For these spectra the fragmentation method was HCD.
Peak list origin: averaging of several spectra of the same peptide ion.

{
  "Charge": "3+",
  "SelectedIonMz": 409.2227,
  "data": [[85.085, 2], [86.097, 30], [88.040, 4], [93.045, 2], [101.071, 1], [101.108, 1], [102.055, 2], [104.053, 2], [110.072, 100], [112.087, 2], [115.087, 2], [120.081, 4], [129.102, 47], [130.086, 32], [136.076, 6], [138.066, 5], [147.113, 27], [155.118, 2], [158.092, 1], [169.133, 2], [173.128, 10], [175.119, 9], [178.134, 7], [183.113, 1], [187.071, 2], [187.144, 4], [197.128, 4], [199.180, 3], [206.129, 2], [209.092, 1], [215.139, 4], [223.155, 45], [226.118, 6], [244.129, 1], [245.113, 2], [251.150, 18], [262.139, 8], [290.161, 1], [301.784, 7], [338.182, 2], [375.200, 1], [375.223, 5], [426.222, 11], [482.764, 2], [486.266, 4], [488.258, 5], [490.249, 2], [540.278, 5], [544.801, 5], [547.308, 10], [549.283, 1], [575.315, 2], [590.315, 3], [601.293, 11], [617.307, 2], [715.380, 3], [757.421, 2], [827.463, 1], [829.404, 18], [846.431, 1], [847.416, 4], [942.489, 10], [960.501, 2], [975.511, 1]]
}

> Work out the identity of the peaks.
147.11: y1 +K | 262.14: y2 +D | 375.22: y3 +L | 490.25: y4 +D | 975.51: y8 | 488.26: y8++ | 544.80: y9++ +I | 251.15: b2 +HI | 338.18: b3 +S | 426.22: b7++ | 482.76: b8++ +L | 540.28: b9++ +D | 129.10: y1-H2O | 130.09: y1-NH3 | 244.13: y2-H2O | 245.11: y2-NH3 | 223.16: a2 | 486.27: int(SLRE) | 86.10: Imm-L/I | 88.04: Imm-D | 101.11: Imm-K | 102.06: Imm-E | 110.07: Imm-H | 112.09: Imm-R-NH3

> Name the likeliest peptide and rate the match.
HISLREDLDK
Posterior probability: 99%

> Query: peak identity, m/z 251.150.
The peak at m/z 251.150 is b2: the first 2 residues (HI), charge 1+.

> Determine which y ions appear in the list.
y1, y2, y3, y4, y8 and y9.

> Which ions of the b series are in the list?
b2, b3, b7, b8 and b9.